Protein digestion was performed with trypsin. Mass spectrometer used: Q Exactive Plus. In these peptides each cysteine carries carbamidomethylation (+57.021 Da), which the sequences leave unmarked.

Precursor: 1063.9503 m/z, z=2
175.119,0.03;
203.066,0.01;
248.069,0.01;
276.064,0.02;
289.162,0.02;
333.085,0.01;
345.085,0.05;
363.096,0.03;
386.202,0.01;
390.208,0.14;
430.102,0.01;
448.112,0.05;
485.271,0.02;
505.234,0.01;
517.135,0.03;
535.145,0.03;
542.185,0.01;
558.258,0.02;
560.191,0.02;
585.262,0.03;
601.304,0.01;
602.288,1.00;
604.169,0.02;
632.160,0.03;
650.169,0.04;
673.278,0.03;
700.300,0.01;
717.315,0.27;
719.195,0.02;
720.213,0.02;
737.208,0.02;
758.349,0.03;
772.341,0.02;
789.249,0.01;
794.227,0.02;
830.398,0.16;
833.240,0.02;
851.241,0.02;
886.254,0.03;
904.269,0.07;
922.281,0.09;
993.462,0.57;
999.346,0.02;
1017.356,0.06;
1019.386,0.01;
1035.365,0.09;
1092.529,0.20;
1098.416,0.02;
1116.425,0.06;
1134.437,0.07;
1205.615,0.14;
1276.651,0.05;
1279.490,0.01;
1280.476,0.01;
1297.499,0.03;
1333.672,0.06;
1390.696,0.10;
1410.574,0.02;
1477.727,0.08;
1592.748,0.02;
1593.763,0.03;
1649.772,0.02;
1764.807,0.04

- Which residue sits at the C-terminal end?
  R (arginine).

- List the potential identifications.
  DSCN(+0.98)GDSGGALVYLDPDTNR
Reliability: very high

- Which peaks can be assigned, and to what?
  602.288: y5 | 993.462: y8 | 717.315: y6 | 1092.529: y9 | 830.398: y7 | 390.208: y3 | 1205.615: y10 | 1390.696: y13 | 1035.365: b11 | 922.281: b10 | 1477.727: y14 | 1134.437: b12 | 904.269: b10-18 | 1333.672: y12 | 1017.356: b11-18 | 1116.425: b12-18 | 448.112: internal-CN(+0.98)GD | 345.085: b3-18 | 1276.651: y11 | 650.169: b6 | 1764.807: y17 | 535.145: b5 | 585.262: y5-17 | 632.160: b6-18 | 363.096: b3 | 175.119: y1 | 517.135: b5-18 | 1593.763: y15 M+1 | 1297.499: b13 | 737.208: b7 | 276.064: internal-CN(+0.98) | 1649.772: y16 | 851.241: b9 | 719.195: b7-18 | 289.162: y2 | 794.227: b8 | 1592.748: y15 | 833.240: b9-18 | 1410.574: b14 | 1279.490: b13-18 | 203.066: b2 | 248.069: internal-SC | 505.234: y4 | 333.085: internal-CN(+0.98)G | 1280.476: b13-17